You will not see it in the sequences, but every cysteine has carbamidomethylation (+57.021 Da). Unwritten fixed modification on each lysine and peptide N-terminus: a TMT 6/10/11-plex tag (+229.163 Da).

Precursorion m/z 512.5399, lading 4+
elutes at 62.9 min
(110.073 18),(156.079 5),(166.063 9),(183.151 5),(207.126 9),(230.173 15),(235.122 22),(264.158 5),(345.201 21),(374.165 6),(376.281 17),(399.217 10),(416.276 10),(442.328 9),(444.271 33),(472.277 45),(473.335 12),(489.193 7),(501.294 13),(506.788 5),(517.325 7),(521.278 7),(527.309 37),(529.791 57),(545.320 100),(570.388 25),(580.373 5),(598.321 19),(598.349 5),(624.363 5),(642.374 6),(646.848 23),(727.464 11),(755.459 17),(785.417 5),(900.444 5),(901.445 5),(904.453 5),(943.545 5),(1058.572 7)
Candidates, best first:
* DVTPIPHN[Deamidated]GCRPPK	confident
Formula: C84[13C]8H149N23[15N]2O25S
Matched intensity: 87%
Bonds covered: 11 of 13
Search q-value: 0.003
From protein: Small ribosomal subunit protein uS11 (rpsK, B8G1Z2)
Taxon: Desulfitobacterium hafniense
Stretches of unproven order: G9-R11
Fragment annotation:
- y1, 376.281
- y2, 473.335
- y3, 570.388
- y6, 943.545
- y6++, 472.277
- y7, 1058.572
- y7++, 529.791
- y8++, 598.321
- y8+++, 399.217
- y9++, 646.848
- b1, 345.201
- b2, 444.271
- b3, 545.320
- b4, 642.374
- b5, 755.459
- y7-NH3++, 521.278
- b3-H2O, 527.309
- b4-H2O, 624.363
- a2, 416.276
- a3, 517.325
- a5, 727.464
- int PH-CO, 207.126
- int PH, 235.122
- int GCR, 374.165
- int N[Deamidated]GCR, 489.193
- H immonium, 110.073
- cleaved tag, 230.173

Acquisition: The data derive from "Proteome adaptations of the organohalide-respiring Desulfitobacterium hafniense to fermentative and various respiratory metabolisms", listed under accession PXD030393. Sample from Desulfitobacterium hafniense DCB-2. Experimental condition: strain: DCB-2; material: cells; extract: OFF-Gel peptide fraction; fraction: 12. Proteins were digested with trypsin. Measured on Orbitrap Fusion Lumos (HCD).